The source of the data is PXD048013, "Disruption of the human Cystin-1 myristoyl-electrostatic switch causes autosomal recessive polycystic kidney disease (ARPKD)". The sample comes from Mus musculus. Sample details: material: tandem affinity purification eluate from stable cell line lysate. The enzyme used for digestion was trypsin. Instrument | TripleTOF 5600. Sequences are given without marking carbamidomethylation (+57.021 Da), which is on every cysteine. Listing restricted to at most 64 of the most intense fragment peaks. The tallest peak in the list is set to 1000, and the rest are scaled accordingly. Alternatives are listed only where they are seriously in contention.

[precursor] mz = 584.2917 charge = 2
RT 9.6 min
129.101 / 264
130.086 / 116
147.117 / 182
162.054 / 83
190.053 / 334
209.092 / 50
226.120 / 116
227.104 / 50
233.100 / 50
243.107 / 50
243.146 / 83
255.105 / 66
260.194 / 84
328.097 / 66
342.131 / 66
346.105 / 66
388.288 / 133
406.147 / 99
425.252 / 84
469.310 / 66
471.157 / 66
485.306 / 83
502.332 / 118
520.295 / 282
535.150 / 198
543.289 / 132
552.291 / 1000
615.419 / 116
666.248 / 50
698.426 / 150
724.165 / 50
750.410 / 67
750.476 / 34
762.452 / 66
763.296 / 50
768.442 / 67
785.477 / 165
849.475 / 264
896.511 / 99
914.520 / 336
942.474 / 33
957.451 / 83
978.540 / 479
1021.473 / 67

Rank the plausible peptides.
1. (ac)-M(ox)ESM(ox)LNKLK | near certain, 99%

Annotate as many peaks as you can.
260.194 → y2
388.288 → y3
502.332 → y4
615.419 → y5
762.452 → y6
849.475 → y7
425.252 → y7^2
978.540 → y8
190.053 → b1
666.248 → b5
1021.473 → b8
129.101 → y1-H2O
130.086 → y1-NH3
485.306 → y4-NH3
342.131 → b3-CH4SO
535.150 → b4-H2O
552.291 → parent-CH4SO^2
469.310 → int. LNKL

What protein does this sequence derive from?
SCY1-like protein 2 (Scyl2, Q8CFE4), residues 1 to 9.

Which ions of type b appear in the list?
b1, b5 and b8.

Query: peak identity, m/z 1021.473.
For m/z 1021.473, the assignment is b8: the first 8 residues (MESMLNKL), charge 1+.

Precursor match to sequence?
Since the calculated m/z is 584.2910, the error works out to +1.1 ppm.